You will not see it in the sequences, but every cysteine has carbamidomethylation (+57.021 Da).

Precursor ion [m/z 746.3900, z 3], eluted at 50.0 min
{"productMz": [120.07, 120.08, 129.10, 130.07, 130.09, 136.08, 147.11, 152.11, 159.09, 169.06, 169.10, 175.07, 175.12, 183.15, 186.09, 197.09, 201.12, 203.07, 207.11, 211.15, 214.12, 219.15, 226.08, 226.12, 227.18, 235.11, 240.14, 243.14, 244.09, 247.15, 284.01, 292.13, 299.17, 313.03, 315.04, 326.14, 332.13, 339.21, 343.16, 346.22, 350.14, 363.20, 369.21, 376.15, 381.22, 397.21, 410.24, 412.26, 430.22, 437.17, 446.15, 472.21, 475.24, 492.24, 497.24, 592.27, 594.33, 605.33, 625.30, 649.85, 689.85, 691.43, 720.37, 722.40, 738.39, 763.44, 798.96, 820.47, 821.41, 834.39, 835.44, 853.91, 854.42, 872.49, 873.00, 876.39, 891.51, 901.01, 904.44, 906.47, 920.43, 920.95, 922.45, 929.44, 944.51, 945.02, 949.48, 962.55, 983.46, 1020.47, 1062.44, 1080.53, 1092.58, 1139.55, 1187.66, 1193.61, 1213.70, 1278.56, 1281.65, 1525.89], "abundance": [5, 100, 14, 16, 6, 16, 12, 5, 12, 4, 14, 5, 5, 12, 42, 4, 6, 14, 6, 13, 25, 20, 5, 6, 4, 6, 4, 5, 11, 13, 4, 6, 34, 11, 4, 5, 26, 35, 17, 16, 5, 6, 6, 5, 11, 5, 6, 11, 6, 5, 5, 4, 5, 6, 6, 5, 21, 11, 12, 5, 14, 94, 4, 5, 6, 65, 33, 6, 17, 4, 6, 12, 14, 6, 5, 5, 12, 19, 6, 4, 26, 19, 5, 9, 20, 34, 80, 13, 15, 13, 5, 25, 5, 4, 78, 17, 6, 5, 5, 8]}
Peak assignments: 120.08 is imm F, 129.10 is y1-H2O, 130.09 is y1-NH3, 147.11 is y1, 175.07 is a2, 203.07 is b2, 292.13 is int. FSG, 332.13 is b3-H2O, 339.21 is int. PLQ, 346.22 is y6^2, 350.14 is b3, 410.24 is int. APLQ, 437.17 is b4, 497.24 is int. PQAAE, 594.33 is y11^2, 649.85 is y12-NH3^2, 691.43 is y6, 763.44 is y14^2, 798.96 is y15^2, 820.47 is y7, 872.49 is y16^2, 891.51 is y8, 901.01 is y17^2, 922.45 is b9, 944.51 is y18^2, 962.55 is y9, 1187.66 is y11
Best hit: DSFSGFAPLQPQAAEPPPRPK
Conf.: 99%
Mods: none | Molecular formula: C102H153N27O30 | Error: +9.2 ppm | Share of listed intensity explained: 44% | From protein: Neutrophil cytosol factor 2 (NCF2, P19878) | Species: Homo sapiens | Measured neutral mass: 2236.148 Da | Residues the ladder does not order: D1-S2, P8-L9, P11-Q12, P16-P20

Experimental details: Origin (species): Homo sapiens. How were the ions fragmented? By HCD.